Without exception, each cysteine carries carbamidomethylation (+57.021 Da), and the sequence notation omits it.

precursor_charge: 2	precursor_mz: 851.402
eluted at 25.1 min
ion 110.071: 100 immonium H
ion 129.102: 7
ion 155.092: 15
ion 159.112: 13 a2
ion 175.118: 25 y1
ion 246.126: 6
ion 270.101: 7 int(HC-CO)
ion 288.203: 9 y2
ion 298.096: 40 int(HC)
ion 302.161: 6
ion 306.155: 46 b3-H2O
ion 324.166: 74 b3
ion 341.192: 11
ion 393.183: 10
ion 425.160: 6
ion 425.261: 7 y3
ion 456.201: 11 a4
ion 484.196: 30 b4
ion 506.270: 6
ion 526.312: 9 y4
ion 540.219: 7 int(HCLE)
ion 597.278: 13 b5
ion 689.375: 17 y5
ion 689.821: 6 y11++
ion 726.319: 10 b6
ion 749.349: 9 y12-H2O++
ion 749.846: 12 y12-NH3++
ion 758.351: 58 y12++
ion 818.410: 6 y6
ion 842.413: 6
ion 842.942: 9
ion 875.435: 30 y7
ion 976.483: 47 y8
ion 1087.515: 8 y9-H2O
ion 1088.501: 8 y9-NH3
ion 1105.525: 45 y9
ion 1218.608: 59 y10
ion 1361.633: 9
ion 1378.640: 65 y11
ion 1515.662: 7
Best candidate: SVHCLETGEYTHIR (0.99)
Formula: C72H112N22O24S
Theoretical neutral mass: 1700.7941 Da
Protein: THO complex subunit 2 (THOC2, Q8NI27)
Location: 1108-1121
Measured neutral mass: 1700.789 Da
Order not fixed by the main ion series: S1-V2

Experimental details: Sample origin: Homo sapiens. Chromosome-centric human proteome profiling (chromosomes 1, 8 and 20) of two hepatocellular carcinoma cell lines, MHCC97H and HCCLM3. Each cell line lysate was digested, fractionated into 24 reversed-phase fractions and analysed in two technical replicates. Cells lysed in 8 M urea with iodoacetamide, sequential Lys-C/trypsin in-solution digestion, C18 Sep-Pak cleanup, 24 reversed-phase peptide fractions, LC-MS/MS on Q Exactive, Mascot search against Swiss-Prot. Conditions of this sample: run type: fraction series; strain: MHCC97H; material: cells; health: hepatocellular carcinoma; method: Q Exactive, data-dependent LC-MS/MS. Fragmentation used: HCD.